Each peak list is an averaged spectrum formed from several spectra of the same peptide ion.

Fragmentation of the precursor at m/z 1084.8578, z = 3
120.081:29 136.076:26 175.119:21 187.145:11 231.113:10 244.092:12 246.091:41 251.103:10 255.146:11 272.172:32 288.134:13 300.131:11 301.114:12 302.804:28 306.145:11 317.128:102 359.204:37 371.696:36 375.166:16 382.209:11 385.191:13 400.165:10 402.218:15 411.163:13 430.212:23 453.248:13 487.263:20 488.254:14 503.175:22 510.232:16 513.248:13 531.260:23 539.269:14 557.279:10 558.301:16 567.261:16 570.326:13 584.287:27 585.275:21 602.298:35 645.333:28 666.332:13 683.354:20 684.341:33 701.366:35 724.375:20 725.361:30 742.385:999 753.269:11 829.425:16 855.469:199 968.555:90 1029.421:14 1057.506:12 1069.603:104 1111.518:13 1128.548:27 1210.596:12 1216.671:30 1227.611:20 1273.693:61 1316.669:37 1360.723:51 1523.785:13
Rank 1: MNALTAVQNNAVDSGQDYSGFTLIPSAQSPR, 99%
Mods: none
Chemical formula: C138H218N40O49S
Explained intensity: 89%
Matched peaks:
120.081 29 immonium F
136.076 26 immonium Y
175.119 21 y1
187.145 11 ?
231.113 10 ?
244.092 12 internal-QD
246.091 41 b2
251.103 10 internal-YS
255.146 11 y2-NH3
272.172 32 y2
288.134 13 internal-GFT-H2O
300.131 11 internal-NNA
301.114 12 internal-GQD
302.804 28 ?
306.145 11 internal-GFT
317.128 102 b3
359.204 37 y3
371.696 36 y7^2
375.166 16 ?
382.209 11 ?
385.191 13 ?
400.165 10 ?
402.218 15 a4
411.163 13 ?
430.212 23 b4
453.248 13 ?
487.263 20 y4
488.254 14 ?
503.175 22 ?
510.232 16 ?
513.248 13 b5-H2O
531.260 23 b5
539.269 14 ?
557.279 10 ?
558.301 16 y5
567.261 16 ?
570.326 13 ?
584.287 27 b6-H2O
585.275 21 b6-NH3
602.298 35 b6
645.333 28 y6
666.332 13 ?
683.354 20 b7-H2O
684.341 33 b7-NH3
701.366 35 b7
724.375 20 y7-H2O
725.361 30 y7-NH3
742.385 999 y7
753.269 11 ?
829.425 16 b8
855.469 199 y8
968.555 90 y9
1029.421 14 ?
1057.506 12 b10
1069.603 104 y10
1111.518 13 b11-NH3
1128.548 27 b11
1210.596 12 b12-NH3
1216.671 30 y11
1227.611 20 b12
1273.693 61 y12
1316.669 37 ?
1360.723 51 y13
1523.785 13 y14

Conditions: The sample comes from Escherichia coli. For these spectra the fragmentation method was HCD.